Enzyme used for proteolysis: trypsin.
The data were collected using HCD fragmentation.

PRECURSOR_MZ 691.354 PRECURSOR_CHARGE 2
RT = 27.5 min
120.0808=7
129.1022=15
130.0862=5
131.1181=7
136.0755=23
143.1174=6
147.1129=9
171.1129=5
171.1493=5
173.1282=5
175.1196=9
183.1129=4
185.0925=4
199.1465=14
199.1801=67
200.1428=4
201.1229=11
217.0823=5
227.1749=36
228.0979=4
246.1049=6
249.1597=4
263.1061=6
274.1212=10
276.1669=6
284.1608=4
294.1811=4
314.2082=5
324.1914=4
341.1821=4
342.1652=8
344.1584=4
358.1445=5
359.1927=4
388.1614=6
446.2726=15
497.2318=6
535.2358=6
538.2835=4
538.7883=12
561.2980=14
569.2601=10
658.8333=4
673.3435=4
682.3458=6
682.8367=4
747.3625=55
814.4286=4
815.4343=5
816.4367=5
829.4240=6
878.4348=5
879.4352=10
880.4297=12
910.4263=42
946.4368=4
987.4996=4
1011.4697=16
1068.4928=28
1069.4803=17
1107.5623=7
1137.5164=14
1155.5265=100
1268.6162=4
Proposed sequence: LLSGTYGEDAVTR, probability 0.99
PTMs: none; Calculated mass: 1380.6885 Da; Bond coverage: 10 of 12; Observed mass: 1380.693 Da
Peak identities:
- 1155.5265: y11
- 199.1801: a2
- 747.3625: y7
- 910.4263: y8
- 227.1749: b2
- 1068.4928: y10
- 136.0755: Y immonium
- 1011.4697: y9
- 446.2726: y4
- 1137.5164: y11-H2O
- 561.2980: y5
- 201.1229: LS internal
- 569.2601: y11-H2O++
- 175.1196: y1
- 682.3458: precursor-H2O++
- 497.2318: y9-H2O++
- 143.1174: AV-CO internal
- 276.1669: y2
- 171.1129: AV internal
- 173.1282: LS-CO internal
- 314.2082: b3
- 1268.6162: y12
- 183.1129: LS-H2O internal
- 682.8367: precursor-NH3++
- 359.1927: LSGT internal